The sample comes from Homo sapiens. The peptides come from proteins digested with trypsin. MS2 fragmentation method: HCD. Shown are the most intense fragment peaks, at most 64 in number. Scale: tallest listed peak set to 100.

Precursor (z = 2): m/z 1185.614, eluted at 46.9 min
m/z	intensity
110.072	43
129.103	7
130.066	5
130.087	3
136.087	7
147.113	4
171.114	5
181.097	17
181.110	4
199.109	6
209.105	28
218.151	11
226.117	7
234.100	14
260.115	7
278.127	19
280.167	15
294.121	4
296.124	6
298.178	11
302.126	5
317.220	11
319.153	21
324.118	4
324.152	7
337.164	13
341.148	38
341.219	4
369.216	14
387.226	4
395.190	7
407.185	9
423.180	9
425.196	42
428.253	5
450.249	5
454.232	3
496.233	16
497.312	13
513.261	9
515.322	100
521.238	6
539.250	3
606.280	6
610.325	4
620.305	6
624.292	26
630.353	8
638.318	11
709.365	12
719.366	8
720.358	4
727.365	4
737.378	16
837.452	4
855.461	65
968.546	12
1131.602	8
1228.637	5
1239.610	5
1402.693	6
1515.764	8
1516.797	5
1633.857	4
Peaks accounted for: [(147.113, "y1 +K"), (218.151, "y2 +A"), (317.220, "y3 +V"), (515.322, "y5 +PT"), (630.353, "y6 +D"), (855.461, "y8 +PQ"), (968.546, "y9 +L"), (1131.602, "y10 +Y"), (1633.857, "y15"), (425.196, "b3 +TWH"), (496.233, "b4 +A"), (624.292, "b5 +Q"), (737.378, "b6 +I"), (1239.610, "b11"), (1402.693, "b12 +Y"), (1515.764, "b13 +L"), (129.103, "y1-H2O"), (130.087, "y1-NH3"), (497.312, "y5-H2O"), (837.452, "y8-H2O"), (407.185, "b3-H2O"), (606.280, "b5-H2O"), (719.366, "b6-H2O"), (720.358, "b6-NH3"), (171.114, "int. VA"), (181.097, "int. PT-H2O"), (181.110, "int. HA-CO"), (199.109, "int. PT"), (209.105, "int. HA"), (280.167, "int. PTV-H2O"), (298.178, "int. PTV"), (337.164, "int. HAQ"), (341.148, "int. PQD"), (369.216, "int. PTVA"), (450.249, "int. HAQI"), (454.232, "int. LPQD"), (539.250, "int. PQDPT"), (638.318, "int. PQDPTV"), (110.072, "H immonium")]
Suggested sequence: TWHAQISTSNLYLPQDPTVAK, probability 0.99
Explained intensity: 77%
Bond coverage: 12 of 20
Protein match: Serine/threonine-protein kinase PAK 6 (PAK6, Q9NQU5)
Position in protein: 354-374
Neutral mass: 2369.213 Da
Residues the ladder does not order: T1-H3, S7-L11, P14-Q15, P17-T18